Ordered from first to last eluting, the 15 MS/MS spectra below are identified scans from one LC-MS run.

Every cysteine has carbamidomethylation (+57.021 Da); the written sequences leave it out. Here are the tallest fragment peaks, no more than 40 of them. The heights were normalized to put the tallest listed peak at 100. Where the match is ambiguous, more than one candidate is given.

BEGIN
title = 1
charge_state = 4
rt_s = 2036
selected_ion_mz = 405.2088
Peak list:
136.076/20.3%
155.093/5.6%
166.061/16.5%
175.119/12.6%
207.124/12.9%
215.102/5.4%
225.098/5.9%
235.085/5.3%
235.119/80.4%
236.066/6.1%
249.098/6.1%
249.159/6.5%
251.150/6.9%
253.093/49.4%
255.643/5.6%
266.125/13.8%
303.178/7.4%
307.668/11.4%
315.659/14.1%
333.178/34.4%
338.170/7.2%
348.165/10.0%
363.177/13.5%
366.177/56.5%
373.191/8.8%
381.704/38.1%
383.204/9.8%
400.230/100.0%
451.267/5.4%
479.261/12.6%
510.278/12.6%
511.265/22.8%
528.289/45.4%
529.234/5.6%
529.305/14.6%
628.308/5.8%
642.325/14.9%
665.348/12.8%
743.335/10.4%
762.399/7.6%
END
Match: IDHLYVDPHQPGAR
ID confidence: almost certain
Other candidates: none found
Modifications: none
Chemical formula: C72H108N22O21
Calculated mass: 1616.8059 Da
Precursor mass error: +0.1 ppm
Neutral mass: 1616.806 Da
Labelled peaks:
ion	m/z
Imm-Y	136.076
y1	175.119
int. PH-CO	207.124
int. VD	215.102
int. DH-CO	225.098
int. PH	235.119
int. HL	251.150
int. DH	253.093
int. HQ	266.125
y3	303.178
y6^2	333.178
b3-H2O	348.165
int. PHQ	363.177
b3	366.177
y7-NH3^2	373.191
y7^2	381.704
y4-NH3	383.204
y4	400.230
a4	451.267
b4	479.261
y5-NH3	511.265
y5	528.289
int. DHLY	529.234
b5	642.325
y6	665.348
y7	762.399

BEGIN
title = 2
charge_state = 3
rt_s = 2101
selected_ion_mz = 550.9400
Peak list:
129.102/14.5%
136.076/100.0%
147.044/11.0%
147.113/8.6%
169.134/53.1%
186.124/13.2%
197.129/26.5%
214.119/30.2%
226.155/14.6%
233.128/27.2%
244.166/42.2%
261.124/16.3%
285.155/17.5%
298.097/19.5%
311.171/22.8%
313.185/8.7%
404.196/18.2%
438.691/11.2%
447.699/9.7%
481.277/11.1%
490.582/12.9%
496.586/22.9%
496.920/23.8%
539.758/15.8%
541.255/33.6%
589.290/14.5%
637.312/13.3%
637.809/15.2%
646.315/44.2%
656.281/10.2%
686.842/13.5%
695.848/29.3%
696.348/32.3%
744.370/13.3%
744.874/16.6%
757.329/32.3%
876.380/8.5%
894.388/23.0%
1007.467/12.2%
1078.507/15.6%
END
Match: YPVNVALHTDHCPK
ID confidence: almost certain
Other candidates: none found
Modifications: only the fixed ones
Chemical formula: C73H111N21O21S
Calculated mass: 1649.7984 Da
Precursor mass error: -0.1 ppm
Organism: Mycobacterium tuberculosis
Neutral mass: 1649.798 Da
Labelled peaks:
ion	m/z
y1-H2O	129.102
Imm-Y	136.076
y1	147.113
int. PV-CO	169.134
int. VN-CO	186.124
int. PV	197.129
int. VN	214.119
y2-H2O	226.155
a2	233.128
y2	244.166
b2	261.124
int. NVA	285.155
int. HC	298.097
int. PVN	311.171
int. VNV	313.185
y3	404.196
y7-H2O^2	438.691
y7^2	447.699
int. PVNVA	481.277
y13^3	496.586
y13^3 isotope	496.920
y9^2	539.758
y4	541.255
y10^2	589.290
y11-H2O^2	637.312
y11-H2O^2 isotope	637.809
y11^2	646.315
y5	656.281
y12-H2O^2	686.842
y12^2	695.848
y12^2 isotope	696.348
y13^2	744.370
y13^2 isotope	744.874
y6	757.329
y7-H2O	876.380
y7	894.388
y8	1007.467
y9	1078.507

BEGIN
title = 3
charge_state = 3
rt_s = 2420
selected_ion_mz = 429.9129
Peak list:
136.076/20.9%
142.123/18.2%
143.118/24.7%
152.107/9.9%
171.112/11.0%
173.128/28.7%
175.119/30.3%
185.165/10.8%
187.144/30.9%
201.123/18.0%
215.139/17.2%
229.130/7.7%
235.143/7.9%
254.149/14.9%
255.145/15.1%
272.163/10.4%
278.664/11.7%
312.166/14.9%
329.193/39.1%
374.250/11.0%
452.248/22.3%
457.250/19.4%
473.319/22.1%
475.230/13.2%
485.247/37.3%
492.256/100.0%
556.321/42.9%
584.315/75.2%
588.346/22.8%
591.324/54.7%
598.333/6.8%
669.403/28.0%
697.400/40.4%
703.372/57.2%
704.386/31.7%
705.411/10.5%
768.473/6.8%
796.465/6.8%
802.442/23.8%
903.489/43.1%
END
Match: LTGITVDDVAKR
ID confidence: almost certain
Other candidates: none found
Modifications: none
Chemical formula: C55H98N16O19
Calculated mass: 1286.7194 Da
Precursor mass error: -2.0 ppm
Organism: Mycobacterium tuberculosis
Neutral mass: 1286.717 Da
Labelled peaks:
ion	m/z
y1	175.119
a2	187.144
b2	215.139
b3-H2O	254.149
b3	272.163
y3	374.250
y8^2	452.248
y4	473.319
y5	588.346
y6	703.372
y6 isotope	704.386
y7	802.442
y8	903.489
Likely interfering peptide: GRDGVVIVYGPR (3+), giving y3 329.193, b5 485.247, y4 492.256, b6 584.315, y5 591.324, b7 697.400, b8 796.465

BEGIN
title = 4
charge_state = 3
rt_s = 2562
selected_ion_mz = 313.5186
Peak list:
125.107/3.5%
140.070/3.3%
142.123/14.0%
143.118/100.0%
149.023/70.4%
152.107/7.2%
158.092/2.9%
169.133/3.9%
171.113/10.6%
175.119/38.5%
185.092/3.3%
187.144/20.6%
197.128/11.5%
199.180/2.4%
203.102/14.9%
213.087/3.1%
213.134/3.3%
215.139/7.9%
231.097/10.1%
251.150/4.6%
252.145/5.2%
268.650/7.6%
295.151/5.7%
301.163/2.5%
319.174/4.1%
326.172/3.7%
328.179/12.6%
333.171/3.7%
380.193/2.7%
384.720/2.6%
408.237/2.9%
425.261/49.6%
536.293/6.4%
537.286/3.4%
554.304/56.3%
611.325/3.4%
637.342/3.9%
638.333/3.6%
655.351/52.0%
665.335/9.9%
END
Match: GLLTELHR
ID confidence: almost certain
Other candidates: none found
Modifications: none
Chemical formula: C41H71N13O12
Calculated mass: 937.5345 Da
Precursor mass error: -0.6 ppm
Organism: Mycobacterium tuberculosis
Neutral mass: 937.534 Da
Labelled peaks:
ion	m/z
a2	143.118
y1-NH3	158.092
b2	171.113
y1	175.119
int. LT-CO	187.144
int. LT-H2O	197.128
int. TE-CO	203.102
int. TE-H2O	213.087
y3^2	213.134
int. LT	215.139
int. TE	231.097
int. LH	251.150
y4-H2O^2	268.650
y2-NH3	295.151
y5-H2O^2	319.174
y5^2	328.179
int. ELH	380.193
y6^2	384.720
y3-NH3	408.237
y3	425.261
y4-H2O	536.293
y4	554.304
y5-H2O	637.342
y5	655.351

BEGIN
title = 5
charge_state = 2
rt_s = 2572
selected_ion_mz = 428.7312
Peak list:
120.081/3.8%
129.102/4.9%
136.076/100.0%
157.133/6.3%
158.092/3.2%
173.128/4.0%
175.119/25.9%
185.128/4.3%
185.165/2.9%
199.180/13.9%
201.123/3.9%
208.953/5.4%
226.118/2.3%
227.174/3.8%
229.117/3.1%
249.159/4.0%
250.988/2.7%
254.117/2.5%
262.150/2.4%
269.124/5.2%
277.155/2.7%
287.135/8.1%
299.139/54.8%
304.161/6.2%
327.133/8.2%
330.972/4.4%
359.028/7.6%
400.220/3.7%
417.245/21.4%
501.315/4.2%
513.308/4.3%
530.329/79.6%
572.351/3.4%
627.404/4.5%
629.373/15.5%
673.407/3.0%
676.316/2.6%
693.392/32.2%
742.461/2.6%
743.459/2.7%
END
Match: LDPEAVGR
ID confidence: highly likely
Other candidates: none found
Modifications: none
Chemical formula: C36H61N11O13
Calculated mass: 855.4450 Da
Precursor mass error: +3.3 ppm
Neutral mass: 855.448 Da
Labelled peaks:
ion	m/z
y1-NH3	158.092
y1	175.119
a2	201.123
b2	229.117

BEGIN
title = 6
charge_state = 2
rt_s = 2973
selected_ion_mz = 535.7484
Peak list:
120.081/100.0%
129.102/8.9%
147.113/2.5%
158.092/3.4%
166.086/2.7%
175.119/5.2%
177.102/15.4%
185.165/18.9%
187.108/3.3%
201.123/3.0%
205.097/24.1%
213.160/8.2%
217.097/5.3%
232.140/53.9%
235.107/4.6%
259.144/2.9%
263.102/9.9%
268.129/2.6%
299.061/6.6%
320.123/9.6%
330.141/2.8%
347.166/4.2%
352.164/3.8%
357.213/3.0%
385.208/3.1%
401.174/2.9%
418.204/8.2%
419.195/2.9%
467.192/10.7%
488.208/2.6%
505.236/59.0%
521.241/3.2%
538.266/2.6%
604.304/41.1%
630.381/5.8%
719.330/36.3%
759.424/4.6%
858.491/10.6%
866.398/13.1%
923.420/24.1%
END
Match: FGFDVSADGR
ID confidence: almost certain
Other candidates: none found
Modifications: none
Chemical formula: C47H67N13O16
Calculated mass: 1069.4829 Da
Precursor mass error: -0.6 ppm
Organism: Mycobacterium tuberculosis
Neutral mass: 1069.482 Da
Labelled peaks:
ion	m/z
Imm-F	120.081
y1-NH3	158.092
y1	175.119
a2	177.102
int. VS	187.108
b2	205.097
y2	232.140
int. FD-CO	235.107
int. FD	263.102
int. GFD	320.123
y3-NH3	330.141
y3	347.166
b3	352.164
y4-NH3	401.174
y4	418.204
int. GFDV	419.195
b4	467.192
y5-NH3	488.208
y5	505.236
y6	604.304
y7	719.330
y8	866.398
y9	923.420

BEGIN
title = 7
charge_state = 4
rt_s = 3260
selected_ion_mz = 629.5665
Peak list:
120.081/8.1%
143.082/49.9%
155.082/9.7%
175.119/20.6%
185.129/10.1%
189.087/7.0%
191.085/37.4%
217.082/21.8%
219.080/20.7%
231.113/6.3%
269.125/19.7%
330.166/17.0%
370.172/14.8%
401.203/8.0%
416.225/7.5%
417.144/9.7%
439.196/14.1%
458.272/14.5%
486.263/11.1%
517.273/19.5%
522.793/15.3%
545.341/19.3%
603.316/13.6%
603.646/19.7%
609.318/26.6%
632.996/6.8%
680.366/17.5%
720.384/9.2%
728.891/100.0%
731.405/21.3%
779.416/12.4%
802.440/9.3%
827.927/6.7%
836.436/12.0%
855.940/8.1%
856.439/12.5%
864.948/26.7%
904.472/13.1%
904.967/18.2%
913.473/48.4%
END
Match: SMSELAAPGNTPSLDEVRDKIER
ID confidence: almost certain
Other candidates: none found
Modifications: none
Chemical formula: C104H175N31O39S
Calculated mass: 2514.2384 Da
Precursor mass error: -0.6 ppm
Organism: Mycobacterium tuberculosis
Neutral mass: 2514.237 Da
Labelled peaks:
ion	m/z
int. AA	143.082
int. PG	155.082
y1	175.119
int. LA	185.129
int. SE-CO	189.087
a2	191.085
int. SE	217.082
b2	219.080
int. PGN	269.125
int. SEL	330.166
int. PGNT	370.172
int. SELA	401.203
b4-H2O	417.144
y7^2	458.272
y12^3	486.263
y8^2	522.793
y4	545.341
y16^3	609.318
y17^3	632.996
y11^2	680.366
y12-NH3^2	720.384
y12^2	728.891
y13^2	779.416
y14-NH3^2	827.927
y14^2	836.436
y15-H2O^2	855.940
y15-NH3^2	856.439
y15^2	864.948
y16-H2O^2	904.472
y16-NH3^2	904.967
y16^2	913.473

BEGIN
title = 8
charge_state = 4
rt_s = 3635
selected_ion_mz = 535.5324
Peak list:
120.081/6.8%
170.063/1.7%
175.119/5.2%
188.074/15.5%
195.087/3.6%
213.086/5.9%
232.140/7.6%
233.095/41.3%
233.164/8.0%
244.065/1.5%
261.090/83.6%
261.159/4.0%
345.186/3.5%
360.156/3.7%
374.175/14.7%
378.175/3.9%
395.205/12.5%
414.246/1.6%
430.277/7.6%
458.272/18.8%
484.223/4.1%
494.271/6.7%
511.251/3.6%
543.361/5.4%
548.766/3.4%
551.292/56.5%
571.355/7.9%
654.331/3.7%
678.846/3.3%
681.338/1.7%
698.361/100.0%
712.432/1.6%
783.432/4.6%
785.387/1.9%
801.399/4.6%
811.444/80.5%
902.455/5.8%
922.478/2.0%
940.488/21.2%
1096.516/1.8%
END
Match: RSTIIPDFIGHTFAVHDGR
ID confidence: highly likely
Other candidates: none found
Modifications: none
Chemical formula: C96H147N29O27
Calculated mass: 2138.1021 Da
Precursor mass error: -0.8 ppm
Organism: Mycobacterium tuberculosis
Neutral mass: 2138.100 Da
Labelled peaks:
ion	m/z
Imm-F	120.081
y1	175.119
y2	232.140
b3	345.186
a4	430.277
b4	458.272
y4	484.223
y9-H2O^2	511.251
a5	543.361
y10^2	548.766
b5	571.355
y6	654.331
y12^2	678.846
b7	783.432
y7	801.399
y8	902.455
y10	1096.516
Likely interfering peptide: MEIFGVGYR (2+), giving b2 261.090, b3 374.175, y3 395.205, y4 494.271, y5 551.292, y6 698.361, y7 811.444, y8 940.488

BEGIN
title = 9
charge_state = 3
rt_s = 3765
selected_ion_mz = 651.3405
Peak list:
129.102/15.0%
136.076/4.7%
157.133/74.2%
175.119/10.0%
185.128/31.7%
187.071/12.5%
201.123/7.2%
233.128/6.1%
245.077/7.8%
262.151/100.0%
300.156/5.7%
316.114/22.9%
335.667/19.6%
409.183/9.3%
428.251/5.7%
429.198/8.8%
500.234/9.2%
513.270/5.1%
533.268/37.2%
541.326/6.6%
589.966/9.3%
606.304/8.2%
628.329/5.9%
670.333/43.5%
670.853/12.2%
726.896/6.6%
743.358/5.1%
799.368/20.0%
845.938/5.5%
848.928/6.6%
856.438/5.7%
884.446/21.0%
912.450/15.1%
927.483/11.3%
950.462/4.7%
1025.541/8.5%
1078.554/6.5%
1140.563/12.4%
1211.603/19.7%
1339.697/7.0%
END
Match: AIADEIKADILEHGVDSR
ID confidence: almost certain
Other candidates: none found
Modifications: none
Chemical formula: C83H138N24O30
Calculated mass: 1951.0011 Da
Precursor mass error: -0.7 ppm
Organism: Mycobacterium tuberculosis
Neutral mass: 1951.000 Da
Labelled peaks:
ion	m/z
a2	157.133
y1	175.119
b2	185.128
int. AD	187.071
int. DE	245.077
y2	262.151
int. IAD	300.156
int. ADE	316.114
y6^2	335.667
int. HGVD	409.183
int. IKAD	428.251
int. IADE	429.198
b5	500.234
y9^2	513.270
y5	533.268
y16^3	589.966
y11^2	606.304
y6	670.333
y13^2	726.896
y7	799.368
b16^2	845.938
y15^2	848.928
y16^2	884.446
y8	912.450
b9	927.483
y9	1025.541
y10	1140.563
y11	1211.603
y12	1339.697

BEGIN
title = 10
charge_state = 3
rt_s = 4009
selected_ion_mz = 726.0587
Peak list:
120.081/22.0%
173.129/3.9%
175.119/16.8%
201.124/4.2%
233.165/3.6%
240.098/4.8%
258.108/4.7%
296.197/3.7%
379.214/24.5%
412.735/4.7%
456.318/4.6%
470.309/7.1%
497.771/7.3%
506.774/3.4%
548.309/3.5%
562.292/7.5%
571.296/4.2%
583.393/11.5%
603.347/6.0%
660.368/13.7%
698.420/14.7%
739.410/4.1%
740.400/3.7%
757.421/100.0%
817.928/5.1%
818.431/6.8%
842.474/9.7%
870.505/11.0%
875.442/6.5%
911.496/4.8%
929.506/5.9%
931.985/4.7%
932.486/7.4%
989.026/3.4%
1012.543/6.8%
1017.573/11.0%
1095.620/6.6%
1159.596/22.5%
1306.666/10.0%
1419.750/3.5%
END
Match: RVTIIDSGSTEFLPGSLIDR
ID confidence: almost certain
Other candidates: none found
Modifications: none
Chemical formula: C95H158N26O32
Calculated mass: 2175.1535 Da
Precursor mass error: +0.3 ppm
Organism: Mycobacterium tuberculosis
Neutral mass: 2175.154 Da
Labelled peaks:
ion	m/z
b2-NH3^2	120.081
int. VT-CO	173.129
y1	175.119
int. VT	201.124
y7^2	379.214
b8-H2O^2	412.735
b4	470.309
b10-H2O^2	506.774
b11-H2O^2	571.296
b5	583.393
y5	603.347
y6	660.368
b6	698.420
y7-H2O	739.410
y7-NH3	740.400
y7	757.421
b8	842.474
y8	870.505
b9-H2O	911.496
b9	929.506
b10-H2O	1012.543
y9	1017.573
b11	1159.596
b12	1306.666
b13	1419.750

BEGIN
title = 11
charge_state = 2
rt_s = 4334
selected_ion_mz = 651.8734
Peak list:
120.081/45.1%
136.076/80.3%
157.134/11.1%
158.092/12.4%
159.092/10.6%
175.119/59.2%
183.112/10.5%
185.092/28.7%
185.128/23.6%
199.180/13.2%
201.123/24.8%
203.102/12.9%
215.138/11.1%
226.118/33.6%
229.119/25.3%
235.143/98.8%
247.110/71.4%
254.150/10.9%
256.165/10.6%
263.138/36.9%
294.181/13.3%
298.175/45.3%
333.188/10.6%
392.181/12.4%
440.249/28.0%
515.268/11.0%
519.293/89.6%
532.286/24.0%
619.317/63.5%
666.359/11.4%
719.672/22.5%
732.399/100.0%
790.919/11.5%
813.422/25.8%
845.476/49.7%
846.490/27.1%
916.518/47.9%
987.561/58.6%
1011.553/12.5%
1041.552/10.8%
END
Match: TTLAALISQATGR
ID confidence: almost certain
Other candidates: none found
Modifications: none
Chemical formula: C55H99N17O19
Calculated mass: 1301.7303 Da
Precursor mass error: +1.5 ppm
Organism: Mycobacterium tuberculosis
Neutral mass: 1301.732 Da
Labelled peaks:
ion	m/z
int. LA-CO	157.134
y1-NH3	158.092
y1	175.119
int. IS-H2O	183.112
b2-H2O	185.092
int. LA	185.128
int. IS	201.123
b2	203.102
int. TL	215.138
int. LAA	256.165
b3-H2O	298.175
y3	333.188
b5-H2O	440.249
y5	532.286
y6	619.317
y7	732.399
y8	845.476
y8 isotope	846.490
y9	916.518
y10	987.561

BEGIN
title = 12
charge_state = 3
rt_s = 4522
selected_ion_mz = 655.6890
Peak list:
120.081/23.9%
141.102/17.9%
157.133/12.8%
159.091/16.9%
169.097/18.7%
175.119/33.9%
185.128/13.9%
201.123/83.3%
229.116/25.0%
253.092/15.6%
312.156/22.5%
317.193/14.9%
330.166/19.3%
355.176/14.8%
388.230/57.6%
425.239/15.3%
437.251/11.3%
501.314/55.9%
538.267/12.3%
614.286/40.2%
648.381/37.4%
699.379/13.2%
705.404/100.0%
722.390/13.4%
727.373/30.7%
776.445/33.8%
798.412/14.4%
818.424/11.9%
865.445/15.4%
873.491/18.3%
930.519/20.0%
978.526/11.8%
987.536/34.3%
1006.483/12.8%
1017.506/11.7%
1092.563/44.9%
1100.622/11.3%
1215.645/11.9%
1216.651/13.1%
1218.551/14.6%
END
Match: DLTLVAHDLGGPAGFLAAAR
ID confidence: almost certain
Other candidates: none found
Modifications: none
Chemical formula: C88H141N25O26
Calculated mass: 1964.0480 Da
Precursor mass error: -1.4 ppm
Organism: Mycobacterium tuberculosis
Neutral mass: 1964.045 Da
Labelled peaks:
ion	m/z
Imm-F	120.081
int. PA-CO	141.102
int. LA-CO	157.133
int. PA	169.097
y1	175.119
int. LA	185.128
a2	201.123
b2	229.116
int. HD	253.092
b3-H2O	312.156
y3	317.193
b3	330.166
y4	388.230
b4-H2O	425.239
y9^2	437.251
y5	501.314
y6	648.381
y7	705.404
y8	776.445
b8	865.445
y9	873.491
y10	930.519
b9	978.526
y11	987.536
b11	1092.563
y12	1100.622
y13	1215.645
y13 isotope	1216.651

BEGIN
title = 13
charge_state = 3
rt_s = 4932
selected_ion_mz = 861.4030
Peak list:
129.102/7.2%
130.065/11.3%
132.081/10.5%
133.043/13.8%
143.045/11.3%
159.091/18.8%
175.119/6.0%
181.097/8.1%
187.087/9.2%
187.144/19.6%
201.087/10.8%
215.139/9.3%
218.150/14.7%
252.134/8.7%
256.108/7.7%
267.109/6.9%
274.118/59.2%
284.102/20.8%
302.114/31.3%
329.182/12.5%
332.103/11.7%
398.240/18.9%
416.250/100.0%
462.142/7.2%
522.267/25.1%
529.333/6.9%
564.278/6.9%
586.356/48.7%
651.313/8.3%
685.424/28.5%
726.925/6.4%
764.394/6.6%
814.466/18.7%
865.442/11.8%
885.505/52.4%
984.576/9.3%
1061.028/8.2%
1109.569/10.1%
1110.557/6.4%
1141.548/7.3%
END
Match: DWCGNLVEHWDDAVAEVGLPTAK
ID confidence: highly likely
Other candidates: none found
Modifications: only the fixed ones
Chemical formula: C114H168N30O37S
Calculated mass: 2581.1907 Da
Precursor mass error: -1.4 ppm
Organism: Mycobacterium tuberculosis
Neutral mass: 2581.187 Da
Labelled peaks:
ion	m/z
y1-H2O	129.102
Imm-C(cam)	133.043
Imm-W	159.091
int. AE	201.087
y2	218.150
int. EH	267.109
a2	274.118
b2-H2O	284.102
b2	302.114
int. CGN	332.103
y4-H2O	398.240
y4	416.250
b3	462.142
y5	529.333
y6	586.356
y7	685.424
y8	814.466
y9	885.505
y10	984.576
y20^2	1061.028

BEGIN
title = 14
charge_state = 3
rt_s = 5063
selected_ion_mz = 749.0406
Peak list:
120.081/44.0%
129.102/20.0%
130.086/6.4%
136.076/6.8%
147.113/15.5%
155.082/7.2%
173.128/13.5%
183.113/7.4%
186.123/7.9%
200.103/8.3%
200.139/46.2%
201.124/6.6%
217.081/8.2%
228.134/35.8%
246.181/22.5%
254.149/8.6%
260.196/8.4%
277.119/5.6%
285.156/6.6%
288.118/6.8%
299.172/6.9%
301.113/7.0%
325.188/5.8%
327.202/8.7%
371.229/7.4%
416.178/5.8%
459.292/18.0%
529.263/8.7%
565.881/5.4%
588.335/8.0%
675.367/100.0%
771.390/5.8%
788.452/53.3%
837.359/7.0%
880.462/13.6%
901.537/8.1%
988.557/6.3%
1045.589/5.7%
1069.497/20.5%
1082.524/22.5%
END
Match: LGTAYDFSVDMGSLISEAQLK
ID confidence: almost certain
Other candidates: none found
Modifications: none
Chemical formula: C99H157N23O34S
Calculated mass: 2244.0984 Da
Precursor mass error: +0.7 ppm
Organism: Mycobacterium tuberculosis
Neutral mass: 2244.100 Da
Labelled peaks:
ion	m/z
Imm-F	120.081
y1-H2O	129.102
y1-NH3	130.086
Imm-Y	136.076
y1	147.113
int. SL-CO	173.128
int. SL-H2O	183.113
int. AQ	200.103
int. SL	201.124
int. SE	217.081
b3-H2O	254.149
y2	260.196
int. SEA	288.118
b4-H2O	325.188
y3-NH3	371.229
int. SEAQ	416.178
y4	459.292
y5	588.335
y6	675.367
y7	788.452
y8	901.537
y9	988.557
y10	1045.589

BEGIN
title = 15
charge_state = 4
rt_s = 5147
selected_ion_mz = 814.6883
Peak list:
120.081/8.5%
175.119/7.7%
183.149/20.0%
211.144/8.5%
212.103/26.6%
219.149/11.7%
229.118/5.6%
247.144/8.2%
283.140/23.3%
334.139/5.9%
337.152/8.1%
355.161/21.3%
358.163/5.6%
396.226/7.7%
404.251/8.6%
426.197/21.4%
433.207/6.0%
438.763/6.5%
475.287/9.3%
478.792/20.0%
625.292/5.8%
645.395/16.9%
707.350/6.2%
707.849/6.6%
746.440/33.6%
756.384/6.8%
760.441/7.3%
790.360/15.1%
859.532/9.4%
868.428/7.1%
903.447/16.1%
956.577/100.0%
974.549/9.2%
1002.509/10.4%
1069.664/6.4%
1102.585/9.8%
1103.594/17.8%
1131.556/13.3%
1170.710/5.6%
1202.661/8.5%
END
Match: VFGEIEDIVEPNAILGSNTSTLPITGLATGVK
ID confidence: highly likely
Other candidates: none found
Modifications: none
Chemical formula: C145H239N35O49
Calculated mass: 3254.7286 Da
Precursor mass error: -1.4 ppm
Neutral mass: 3254.724 Da
Labelled peaks:
ion	m/z
Imm-F	120.081
int. LP-CO	183.149
int. LP	211.144
int. PN	212.103
a2	219.149
int. DI	229.118
b2	247.144
int. PNA	283.140
int. FGE	334.139
int. IED	358.163
int. PNAI	396.226
y4	404.251
b4	433.207
y5	475.287
y10^2	478.792
y7	645.395
y8	746.440
b7	790.360
y9	859.532
b8	903.447
y10	956.577
b9	1002.509
y11	1069.664
b10	1131.556
y12	1170.710

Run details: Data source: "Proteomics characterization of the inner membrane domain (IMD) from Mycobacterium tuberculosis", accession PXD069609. Biological source: Mycobacterium tuberculosis TBR27. Experimental condition: material: inner membrane domain fraction; medium: Middlebrook 7H9 with OADC. The protein sample was treated with trypsin for digestion. Analysis was carried out on Q Exactive.